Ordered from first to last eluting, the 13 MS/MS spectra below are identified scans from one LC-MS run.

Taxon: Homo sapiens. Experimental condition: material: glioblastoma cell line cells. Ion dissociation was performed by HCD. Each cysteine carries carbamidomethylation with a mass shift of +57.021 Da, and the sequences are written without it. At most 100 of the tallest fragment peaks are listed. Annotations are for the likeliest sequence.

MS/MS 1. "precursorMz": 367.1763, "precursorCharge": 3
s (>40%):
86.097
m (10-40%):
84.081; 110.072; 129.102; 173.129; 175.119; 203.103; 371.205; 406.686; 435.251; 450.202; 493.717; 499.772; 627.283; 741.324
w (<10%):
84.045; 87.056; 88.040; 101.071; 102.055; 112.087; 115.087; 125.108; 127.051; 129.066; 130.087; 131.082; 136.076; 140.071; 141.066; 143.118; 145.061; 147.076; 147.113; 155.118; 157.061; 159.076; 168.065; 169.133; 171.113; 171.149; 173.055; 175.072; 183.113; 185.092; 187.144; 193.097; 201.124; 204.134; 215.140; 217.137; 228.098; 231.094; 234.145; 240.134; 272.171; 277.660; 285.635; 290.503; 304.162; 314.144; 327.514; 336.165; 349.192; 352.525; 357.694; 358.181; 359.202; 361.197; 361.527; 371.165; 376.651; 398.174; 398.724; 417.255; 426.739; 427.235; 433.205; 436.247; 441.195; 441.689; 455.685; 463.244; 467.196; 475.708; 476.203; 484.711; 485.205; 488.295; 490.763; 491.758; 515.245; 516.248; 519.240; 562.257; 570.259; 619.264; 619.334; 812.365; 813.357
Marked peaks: Imm-E-H2O = 84.045, Imm-L/I = 86.097, Imm-N = 87.056, Imm-E = 102.055, Imm-H = 110.072, Imm-R-NH3 = 112.087, internal SA-CO = 131.082, internal SA-H2O = 141.066, internal SS-CO = 147.076, internal SS-H2O = 157.061, internal SA = 159.076, a_2 = 173.129, internal SS = 175.072, y_1 = 175.119, b_2-H2O = 183.113, b_2 = 201.124, y_4++ = 285.635, y_2 = 304.162, y_5++ = 314.144, y_6++ = 371.165, y_7-NH3++ = 398.174, y_7++ = 406.686, y_3 = 433.205, y_8-H2O++ = 441.195, y_8-NH3++ = 441.689, y_8++ = 450.202, y_9-H2O++ = 484.711, y_9-NH3++ = 485.205, y_9++ = 493.717, y_4 = 570.259, y_5 = 627.283, y_6 = 741.324, y_7 = 812.365
Potential peptides:
1. LSSANGHEER - 0.99

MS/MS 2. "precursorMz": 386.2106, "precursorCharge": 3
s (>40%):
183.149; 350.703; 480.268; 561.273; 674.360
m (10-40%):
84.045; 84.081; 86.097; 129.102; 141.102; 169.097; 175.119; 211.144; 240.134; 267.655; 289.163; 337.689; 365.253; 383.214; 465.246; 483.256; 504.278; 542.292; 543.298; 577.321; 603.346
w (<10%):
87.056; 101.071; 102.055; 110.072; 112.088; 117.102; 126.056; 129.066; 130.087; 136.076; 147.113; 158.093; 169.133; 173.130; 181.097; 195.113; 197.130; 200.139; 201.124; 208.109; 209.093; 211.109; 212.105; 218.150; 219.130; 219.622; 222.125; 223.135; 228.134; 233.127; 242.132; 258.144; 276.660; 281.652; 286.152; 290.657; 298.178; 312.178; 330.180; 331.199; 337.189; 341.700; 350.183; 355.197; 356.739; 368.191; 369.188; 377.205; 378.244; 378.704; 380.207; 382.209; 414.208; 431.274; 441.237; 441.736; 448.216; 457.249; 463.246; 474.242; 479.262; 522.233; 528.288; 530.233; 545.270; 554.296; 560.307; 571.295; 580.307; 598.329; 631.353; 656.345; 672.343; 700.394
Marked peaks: Imm-E-H2O = 84.045, Imm-K-NH3 = 84.081, Imm-Q = 101.071, a_1 = 102.055, Imm-H = 110.072, Imm-R-NH3 = 112.088, y_1-NH3 = 158.093, y_1 = 175.119, b_4-H2O++ = 233.127, b_2-H2O = 240.134, b_4++ = 242.132, b_2 = 258.144, b_5-H2O++ = 281.652, y_5++ = 289.163, b_5++ = 290.657, y_2 = 312.178, b_6-H2O++ = 330.180, y_6++ = 337.689, b_3-H2O = 368.191, b_7-H2O++ = 378.704, prec-H2O+++ = 380.207, y_3 = 383.214, y_8-NH3++ = 441.736, y_4-NH3 = 463.246, b_4-H2O = 465.246, y_4 = 480.268, b_4 = 483.256, y_5 = 577.321, b_5 = 580.307
Potential peptides:
1. EKQPPPPAHR - 0.90

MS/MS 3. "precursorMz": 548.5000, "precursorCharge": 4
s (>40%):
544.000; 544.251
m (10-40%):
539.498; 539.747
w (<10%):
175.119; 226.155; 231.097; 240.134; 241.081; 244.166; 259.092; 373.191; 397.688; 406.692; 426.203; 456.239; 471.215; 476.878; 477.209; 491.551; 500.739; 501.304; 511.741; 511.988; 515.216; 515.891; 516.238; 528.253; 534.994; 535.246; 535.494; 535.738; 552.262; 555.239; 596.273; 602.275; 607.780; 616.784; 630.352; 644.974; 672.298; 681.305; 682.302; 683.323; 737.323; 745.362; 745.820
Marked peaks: y_2-H2O = 226.155, a_2 = 231.097, b_2-H2O = 241.081, y_2 = 244.166, b_2 = 259.092, y_6++ = 373.191, b_7-H2O++ = 406.692, b_4-H2O = 426.203, b_8-H2O++ = 471.215, y_4 = 501.304, b_9-H2O++ = 535.738, prec-H2O++++ = 544.000, prec-NH3++++ = 544.251, y_9++ = 552.262, b_5-H2O = 555.239, y_15+++ = 602.275, y_10-H2O++ = 607.780, y_10++ = 616.784, y_5 = 630.352, y_16+++ = 644.974, y_11-H2O++ = 672.298, y_11++ = 681.305, b_17+++ = 682.302, y_12-NH3++ = 737.323, y_6 = 745.362, y_12++ = 745.820
Potential peptides:
1. EEKGEKEEEDKDDEEKPK - 0.90

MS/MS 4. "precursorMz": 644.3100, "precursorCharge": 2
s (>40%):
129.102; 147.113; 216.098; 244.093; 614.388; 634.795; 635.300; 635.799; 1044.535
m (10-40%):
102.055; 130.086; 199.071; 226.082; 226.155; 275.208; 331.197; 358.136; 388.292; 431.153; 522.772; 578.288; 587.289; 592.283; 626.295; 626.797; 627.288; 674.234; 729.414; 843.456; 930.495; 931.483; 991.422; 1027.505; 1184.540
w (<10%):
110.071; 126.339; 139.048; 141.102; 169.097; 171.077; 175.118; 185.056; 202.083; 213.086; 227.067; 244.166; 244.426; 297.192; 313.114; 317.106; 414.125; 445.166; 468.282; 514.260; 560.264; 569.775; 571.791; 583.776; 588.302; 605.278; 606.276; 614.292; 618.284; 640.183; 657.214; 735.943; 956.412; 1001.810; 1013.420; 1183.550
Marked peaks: Imm-E = 102.055, y_1-H2O = 129.102, y_1-NH3 = 130.086, y_1 = 147.113, internal NS = 202.083, internal DP = 213.086, a_2 = 216.098, b_2-H2O = 226.082, b_2-NH3 = 227.067, b_2 = 244.093, y_2 = 275.208, b_3 = 358.136, y_3 = 388.292, internal NSND = 431.153, b_4 = 445.166, internal PELK = 468.282, y_9-NH3++ = 514.260, y_9++ = 522.772, y_10-H2O++ = 578.288, y_10++ = 587.289, y_5 = 614.388, prec-H2O++ = 635.300, prec-NH3++ = 635.799, b_6-NH3 = 657.214, b_6 = 674.234, y_6 = 729.414, y_7 = 843.456, y_8 = 930.495, b_9 = 1013.420, y_9-NH3 = 1027.505, y_9 = 1044.535
Potential peptides:
1. NENSNDPELKK - 0.90

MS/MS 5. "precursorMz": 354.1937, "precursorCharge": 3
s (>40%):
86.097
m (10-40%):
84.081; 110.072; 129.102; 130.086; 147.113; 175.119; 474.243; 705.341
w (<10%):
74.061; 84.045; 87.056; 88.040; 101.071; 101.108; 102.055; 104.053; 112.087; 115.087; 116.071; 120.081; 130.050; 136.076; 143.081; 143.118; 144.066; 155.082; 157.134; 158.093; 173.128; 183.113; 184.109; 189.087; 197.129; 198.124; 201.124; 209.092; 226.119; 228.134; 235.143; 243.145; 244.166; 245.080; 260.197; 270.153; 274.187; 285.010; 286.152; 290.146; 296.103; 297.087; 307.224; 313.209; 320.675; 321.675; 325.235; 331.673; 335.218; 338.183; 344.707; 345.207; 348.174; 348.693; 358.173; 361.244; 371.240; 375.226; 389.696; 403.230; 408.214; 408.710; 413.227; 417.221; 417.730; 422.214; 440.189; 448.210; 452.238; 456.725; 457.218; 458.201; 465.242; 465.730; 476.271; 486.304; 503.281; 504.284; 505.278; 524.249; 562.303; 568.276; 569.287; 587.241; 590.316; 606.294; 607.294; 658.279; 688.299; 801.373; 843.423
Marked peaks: y_1++ = 74.061, Imm-K-NH3 = 84.081, Imm-L/I = 86.097, Imm-N = 87.056, Imm-D = 88.040, Imm-K = 101.108, y_1-H2O = 129.102, y_1-NH3 = 130.086, y_1 = 147.113, b_2 = 228.134, y_2 = 260.197, internal NKD = 358.173, y_3 = 361.244, y_7-H2O++ = 408.214, y_7-NH3++ = 408.710, y_7++ = 417.221, y_8-H2O++ = 465.242, y_8-NH3++ = 465.730, y_8++ = 474.243, y_4 = 476.271, b_5-NH3 = 568.276, y_5 = 590.316, y_6 = 705.341, b_7 = 801.373
Potential peptides:
1. LNKDNDTLK - 0.99

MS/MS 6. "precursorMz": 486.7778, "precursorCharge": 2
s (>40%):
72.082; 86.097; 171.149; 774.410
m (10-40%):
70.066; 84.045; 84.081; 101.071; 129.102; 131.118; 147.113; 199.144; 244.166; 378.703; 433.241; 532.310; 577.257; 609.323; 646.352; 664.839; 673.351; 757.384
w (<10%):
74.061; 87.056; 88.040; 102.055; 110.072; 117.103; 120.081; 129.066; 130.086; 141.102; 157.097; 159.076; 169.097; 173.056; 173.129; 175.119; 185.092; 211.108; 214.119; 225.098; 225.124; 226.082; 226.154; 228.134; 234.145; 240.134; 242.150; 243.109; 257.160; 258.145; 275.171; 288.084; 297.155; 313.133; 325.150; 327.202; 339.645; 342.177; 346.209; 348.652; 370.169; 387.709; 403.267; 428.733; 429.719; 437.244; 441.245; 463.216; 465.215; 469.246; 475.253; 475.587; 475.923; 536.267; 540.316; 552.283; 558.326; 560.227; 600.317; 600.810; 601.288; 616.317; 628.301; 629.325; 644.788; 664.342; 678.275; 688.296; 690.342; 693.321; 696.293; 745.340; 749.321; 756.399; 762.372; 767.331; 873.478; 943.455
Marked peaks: Imm-V = 72.082, Imm-Q-NH3 = 84.045, Imm-K-NH3 = 84.081, Imm-N = 87.056, Imm-Q = 101.071, y_1-H2O = 129.102, y_1-NH3 = 130.086, y_1 = 147.113, internal SA = 159.076, a_2 = 171.149, b_2 = 199.144, internal NV = 214.119, internal VQ = 228.134, internal QN = 243.109, y_2-H2O = 257.160, y_2-NH3 = 258.145, y_2 = 275.171, b_3 = 327.202, internal VQN = 342.177, y_3 = 346.209, y_7-H2O++ = 378.703, y_7++ = 387.709, y_8-NH3++ = 428.733, y_4 = 433.241, y_8++ = 437.244, b_4 = 441.245, y_5 = 532.310, b_5 = 540.316, y_6-NH3 = 629.325, y_6 = 646.352, y_7-H2O = 756.399, y_7-NH3 = 757.384, y_7 = 774.410, y_8 = 873.478
Potential peptides:
1. VVQNVSAQK - 0.99

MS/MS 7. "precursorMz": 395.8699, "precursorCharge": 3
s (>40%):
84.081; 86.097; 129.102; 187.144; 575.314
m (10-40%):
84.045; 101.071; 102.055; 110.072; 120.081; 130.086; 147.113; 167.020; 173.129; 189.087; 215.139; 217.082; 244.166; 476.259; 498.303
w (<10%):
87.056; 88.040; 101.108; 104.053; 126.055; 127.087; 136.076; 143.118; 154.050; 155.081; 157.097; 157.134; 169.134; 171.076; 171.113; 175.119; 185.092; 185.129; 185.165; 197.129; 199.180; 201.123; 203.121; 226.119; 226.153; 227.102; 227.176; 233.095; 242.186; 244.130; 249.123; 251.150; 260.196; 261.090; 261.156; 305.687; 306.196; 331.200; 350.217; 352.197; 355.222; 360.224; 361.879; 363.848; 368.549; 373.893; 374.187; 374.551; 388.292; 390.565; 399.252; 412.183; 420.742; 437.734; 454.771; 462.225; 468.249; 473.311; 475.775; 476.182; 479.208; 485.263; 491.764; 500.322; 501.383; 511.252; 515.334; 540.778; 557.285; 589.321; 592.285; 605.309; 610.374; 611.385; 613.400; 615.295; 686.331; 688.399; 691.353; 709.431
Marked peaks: Imm-E-H2O = 84.045, Imm-K-NH3 = 84.081, Imm-L/I = 86.097, Imm-N = 87.056, Imm-K = 101.108, Imm-E = 102.055, Imm-M = 104.053, Imm-H = 110.072, y_1-H2O = 129.102, y_1-NH3 = 130.086, y_1 = 147.113, a_2 = 189.087, b_2 = 217.082, y_2-NH3 = 244.130, y_2 = 261.156, y_5++ = 305.687, internal VHL = 350.217, y_6++ = 355.222, y_3 = 360.224, y_7++ = 420.742, y_4 = 473.311, y_8-H2O++ = 476.259, y_8++ = 485.263, y_9-H2O++ = 540.778, y_6 = 709.431
Potential peptides:
1. SQ[Deamidated]EMVHLVNK - 0.99

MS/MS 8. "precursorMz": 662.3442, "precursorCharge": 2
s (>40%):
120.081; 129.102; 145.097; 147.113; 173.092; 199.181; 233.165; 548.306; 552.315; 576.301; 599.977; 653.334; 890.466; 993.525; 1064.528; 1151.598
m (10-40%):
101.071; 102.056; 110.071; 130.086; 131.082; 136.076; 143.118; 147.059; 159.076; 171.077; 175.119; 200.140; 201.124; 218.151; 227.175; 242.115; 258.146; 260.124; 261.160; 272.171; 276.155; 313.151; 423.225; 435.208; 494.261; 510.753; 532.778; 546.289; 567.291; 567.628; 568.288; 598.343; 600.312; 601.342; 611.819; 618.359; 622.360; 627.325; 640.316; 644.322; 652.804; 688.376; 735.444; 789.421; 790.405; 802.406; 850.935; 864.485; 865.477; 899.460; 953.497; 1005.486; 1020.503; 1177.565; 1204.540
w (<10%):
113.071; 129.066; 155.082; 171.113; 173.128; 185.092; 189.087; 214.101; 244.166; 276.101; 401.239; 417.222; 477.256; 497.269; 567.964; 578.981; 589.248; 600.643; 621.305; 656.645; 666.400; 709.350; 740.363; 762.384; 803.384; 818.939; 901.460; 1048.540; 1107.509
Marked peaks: Imm-E = 102.056, Imm-F = 120.081, y_1-H2O = 129.102, y_1-NH3 = 130.086, a_2 = 145.097, y_1 = 147.113, b_2-H2O = 155.082, b_2 = 173.092, b_3-H2O = 242.115, y_2-H2O = 258.146, b_3 = 260.124, y_2 = 276.155, b_4-H2O = 313.151, y_3 = 423.225, y_4 = 494.261, y_8++ = 497.269, y_10-H2O++ = 567.291, y_10++ = 576.301, b_6 = 589.248, y_11++ = 611.819, y_5 = 622.360, prec-H2O++ = 653.334, y_6 = 735.444, y_7 = 864.485, b_9 = 901.460, y_8 = 993.525, b_10 = 1048.540, y_10 = 1151.598, b_11 = 1177.565
Potential peptides:
1. TASAEEIKAFEK - 0.99

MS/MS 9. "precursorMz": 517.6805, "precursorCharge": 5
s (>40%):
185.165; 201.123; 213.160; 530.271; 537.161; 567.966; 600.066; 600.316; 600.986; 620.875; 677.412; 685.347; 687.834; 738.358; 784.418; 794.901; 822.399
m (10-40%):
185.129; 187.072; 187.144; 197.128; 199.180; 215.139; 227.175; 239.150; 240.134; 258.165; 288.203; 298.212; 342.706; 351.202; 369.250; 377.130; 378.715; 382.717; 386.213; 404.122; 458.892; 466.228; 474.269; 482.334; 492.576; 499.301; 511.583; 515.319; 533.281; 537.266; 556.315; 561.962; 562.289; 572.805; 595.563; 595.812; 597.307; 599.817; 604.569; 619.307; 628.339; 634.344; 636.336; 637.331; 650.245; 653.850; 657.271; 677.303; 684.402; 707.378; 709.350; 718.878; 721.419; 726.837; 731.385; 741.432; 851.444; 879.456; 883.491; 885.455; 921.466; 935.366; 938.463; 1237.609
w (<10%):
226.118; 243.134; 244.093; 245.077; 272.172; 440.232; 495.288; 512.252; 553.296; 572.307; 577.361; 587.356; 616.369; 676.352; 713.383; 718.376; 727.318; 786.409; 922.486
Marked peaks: internal ADG = 244.093, y_3 = 351.202, y_7++ = 382.717, y_8++ = 440.232, y_13+++ = 458.892, y_4 = 466.228, y_14+++ = 492.576, y_15+++ = 530.271, y_10++ = 533.281, y_5 = 537.266, y_16+++ = 567.966, y_17+++ = 600.986, y_12++ = 619.307, y_6 = 636.336, b_6 = 685.347, y_13++ = 687.834, y_14++ = 738.358, b_7 = 784.418, y_15++ = 794.901, y_16++ = 851.444, y_8 = 879.456, b_8 = 883.491, y_12 = 1237.609
Potential peptides:
1. GLQKEEVVLLTHGDSVDKVADGFK - 0.99

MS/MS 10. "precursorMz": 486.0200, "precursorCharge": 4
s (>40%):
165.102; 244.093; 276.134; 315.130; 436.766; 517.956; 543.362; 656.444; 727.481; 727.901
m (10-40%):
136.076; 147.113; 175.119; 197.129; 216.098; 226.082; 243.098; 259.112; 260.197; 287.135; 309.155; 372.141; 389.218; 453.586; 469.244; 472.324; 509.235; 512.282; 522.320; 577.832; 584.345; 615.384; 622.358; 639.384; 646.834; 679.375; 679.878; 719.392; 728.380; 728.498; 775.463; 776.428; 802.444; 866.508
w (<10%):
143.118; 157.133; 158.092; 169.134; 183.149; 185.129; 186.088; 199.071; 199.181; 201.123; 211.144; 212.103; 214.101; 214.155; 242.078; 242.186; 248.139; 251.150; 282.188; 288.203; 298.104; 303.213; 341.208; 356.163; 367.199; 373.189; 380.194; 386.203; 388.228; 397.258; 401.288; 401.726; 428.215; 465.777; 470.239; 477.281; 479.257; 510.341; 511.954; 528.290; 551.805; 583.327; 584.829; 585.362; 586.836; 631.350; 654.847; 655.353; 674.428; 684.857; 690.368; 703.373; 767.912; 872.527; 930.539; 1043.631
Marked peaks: Imm-Y = 136.076, y_1 = 147.113, y_2-H2O = 242.186, a_2 = 248.139, b_2-NH3 = 259.112, y_2 = 260.197, b_2 = 276.134, internal PPN = 309.155, internal NAE = 315.130, internal ELH = 380.194, b_3 = 389.218, y_3 = 397.258, y_6++ = 401.726, internal NAEL = 428.215, y_7++ = 465.777, b_4-NH3 = 469.244, internal PPNAE = 509.235, y_4 = 510.341, y_13+++ = 517.956, y_8++ = 522.320, y_9-H2O++ = 577.832, b_5 = 583.327, y_9++ = 586.836, y_10++ = 622.358, y_5 = 639.384, y_11++ = 679.375, y_11++ 13C = 679.878, y_12-NH3++ = 719.392, y_12++ = 727.901, y_13-NH3++ = 767.912, y_13++ = 776.428, y_6 = 802.444, y_7 = 930.539, y_8 = 1043.631
Potential peptides:
1. FQIPPNAELKYELHLK isolated at M+1 - 0.85

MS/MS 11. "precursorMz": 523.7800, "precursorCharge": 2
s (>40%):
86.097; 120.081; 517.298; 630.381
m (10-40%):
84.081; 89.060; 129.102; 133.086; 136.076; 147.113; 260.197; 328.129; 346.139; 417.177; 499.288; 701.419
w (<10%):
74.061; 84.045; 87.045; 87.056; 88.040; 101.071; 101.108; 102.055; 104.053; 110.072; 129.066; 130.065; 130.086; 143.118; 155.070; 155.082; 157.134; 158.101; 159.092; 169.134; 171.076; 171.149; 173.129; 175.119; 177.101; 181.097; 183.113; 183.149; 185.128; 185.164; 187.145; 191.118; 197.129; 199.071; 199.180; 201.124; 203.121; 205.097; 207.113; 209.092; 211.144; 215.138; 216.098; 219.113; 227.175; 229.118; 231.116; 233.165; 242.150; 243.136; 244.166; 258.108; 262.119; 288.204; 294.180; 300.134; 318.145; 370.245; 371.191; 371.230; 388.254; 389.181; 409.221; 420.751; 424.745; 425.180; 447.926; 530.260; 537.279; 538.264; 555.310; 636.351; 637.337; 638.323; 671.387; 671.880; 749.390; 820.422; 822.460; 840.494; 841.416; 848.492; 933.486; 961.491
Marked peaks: a_1 = 84.045, Imm-K-NH3 = 84.081, Imm-L/I = 86.097, Imm-Q = 101.071, Imm-K = 101.108, Imm-E = 102.055, Imm-F = 120.081, y_1-H2O = 129.102, y_1-NH3 = 130.086, y_1 = 147.113, internal AL-CO = 157.134, a_2 = 171.076, internal AL = 185.128, internal FA-CO = 191.118, b_2 = 199.071, internal LE-CO = 215.138, internal FA = 219.113, internal QL = 242.150, internal LE = 243.136, internal EQ = 258.108, y_2 = 260.197, a_3 = 318.145, b_3-H2O = 328.129, b_3 = 346.139, y_3-H2O = 370.245, internal LEQ = 371.191, y_3-NH3 = 371.230, y_3 = 388.254, a_4 = 389.181, b_4 = 417.177, y_7++ = 424.745, y_4-H2O = 499.288, y_4 = 517.298, b_5 = 530.260, y_5 = 630.381, y_6 = 701.419, y_7 = 848.492
Potential peptides:
1. [Gln->pyro-Glu]-QSFALEQLK - 0.99

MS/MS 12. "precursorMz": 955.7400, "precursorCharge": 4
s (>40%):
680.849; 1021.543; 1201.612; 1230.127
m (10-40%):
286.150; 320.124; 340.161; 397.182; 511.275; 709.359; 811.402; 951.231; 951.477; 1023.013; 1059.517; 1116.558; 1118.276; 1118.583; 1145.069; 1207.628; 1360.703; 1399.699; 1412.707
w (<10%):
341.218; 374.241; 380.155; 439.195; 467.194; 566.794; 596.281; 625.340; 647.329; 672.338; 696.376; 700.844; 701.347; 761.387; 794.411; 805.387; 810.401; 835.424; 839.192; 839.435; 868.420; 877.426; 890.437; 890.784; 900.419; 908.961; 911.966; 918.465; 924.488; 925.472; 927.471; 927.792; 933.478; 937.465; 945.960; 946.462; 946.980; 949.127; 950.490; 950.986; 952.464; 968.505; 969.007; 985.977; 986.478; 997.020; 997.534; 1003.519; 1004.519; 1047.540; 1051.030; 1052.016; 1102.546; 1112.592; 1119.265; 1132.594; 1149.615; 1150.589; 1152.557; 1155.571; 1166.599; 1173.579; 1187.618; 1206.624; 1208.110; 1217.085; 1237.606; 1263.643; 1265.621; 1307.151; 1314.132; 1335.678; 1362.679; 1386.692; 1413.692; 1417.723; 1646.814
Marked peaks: internal ER = 286.150, b_3 = 320.124, internal PGGQ = 340.161, internal LGGI = 341.218, y_3 = 374.241, a_4 = 439.195, b_4 = 467.194, y_9++ = 511.275, y_10-NH3++ = 566.794, y_5 = 625.340, y_13-NH3++ = 672.338, y_13++ = 680.849, y_6 = 696.376, y_14-NH3++ = 700.844, y_14-NH3++ 13C = 701.347, y_14++ = 709.359, y_16++ = 794.411, y_7 = 811.402, b_27+++ = 890.784, b_16++ = 908.961, y_8 = 924.488, b_28+++ = 933.478, b_17++ = 937.465, prec-H2O++++ = 950.986, prec-NH3++++ = 951.231, prec-NH3++++ 13C = 951.477, b_30+++ = 1003.519, y_9-NH3 = 1004.519, y_9 = 1021.543, b_20++ = 1051.030, b_21++ = 1116.558, y_10-NH3 = 1132.594, b_22++ = 1145.069, y_10 = 1149.615, y_24++ = 1155.571, b_23++ = 1201.612, y_11 = 1206.624, y_11 13C = 1207.628, b_24++ = 1230.127, y_12 = 1263.643, b_26++ = 1307.151, b_27++ = 1335.678, y_13 = 1360.703, b_28++ = 1399.699, b_12 = 1412.707, y_14 = 1417.723, b_14 = 1646.814
Potential peptides:
1. GDFFPPERPQQLPHGLGGIGMGLGPGGQPIDANHLNK isolated at M+1 - 0.90

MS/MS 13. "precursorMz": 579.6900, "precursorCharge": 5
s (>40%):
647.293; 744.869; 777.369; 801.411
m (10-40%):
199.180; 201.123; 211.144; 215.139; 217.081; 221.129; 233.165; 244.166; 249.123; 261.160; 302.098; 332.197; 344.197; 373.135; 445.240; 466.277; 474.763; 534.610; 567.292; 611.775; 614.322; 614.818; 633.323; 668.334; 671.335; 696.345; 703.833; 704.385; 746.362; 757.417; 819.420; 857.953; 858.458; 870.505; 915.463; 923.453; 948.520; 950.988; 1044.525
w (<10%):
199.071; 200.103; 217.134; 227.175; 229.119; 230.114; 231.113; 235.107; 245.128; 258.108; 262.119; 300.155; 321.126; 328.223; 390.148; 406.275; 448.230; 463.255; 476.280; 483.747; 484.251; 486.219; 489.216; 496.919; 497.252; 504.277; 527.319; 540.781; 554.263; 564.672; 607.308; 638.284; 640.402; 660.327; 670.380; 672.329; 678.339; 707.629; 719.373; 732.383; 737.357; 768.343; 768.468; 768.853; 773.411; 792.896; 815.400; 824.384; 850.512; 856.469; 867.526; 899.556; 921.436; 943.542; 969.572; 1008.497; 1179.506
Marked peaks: a_2 = 221.129, b_2-H2O = 231.113, b_2 = 249.123, internal ADA = 258.108, internal ADI = 300.155, internal DAD = 302.098, b_3-H2O = 344.197, internal ADAD = 373.135, b_4-H2O = 445.240, b_4 = 463.255, y_3 = 466.277, y_11+++ = 496.919, y_11+++ 13C = 497.252, y_12+++ = 534.610, y_8++ = 540.781, internal FKDY = 554.263, y_9++ = 614.322, y_9++ 13C = 614.818, b_6-H2O = 660.327, y_10++ = 671.335, b_6 = 678.339, y_17+++ = 696.345, y_11++ = 744.869, y_12-NH3++ = 792.896, y_12++ = 801.411, y_6 = 856.469, y_13++ = 857.953, y_13++ 13C = 858.458, y_14++ = 915.463, y_15++ = 950.988, y_16++ = 1008.497, b_11 = 1179.506
Potential peptides:
1. FTLTQSEADADILFNFSHFKDYRK isolated at M+1 - 0.90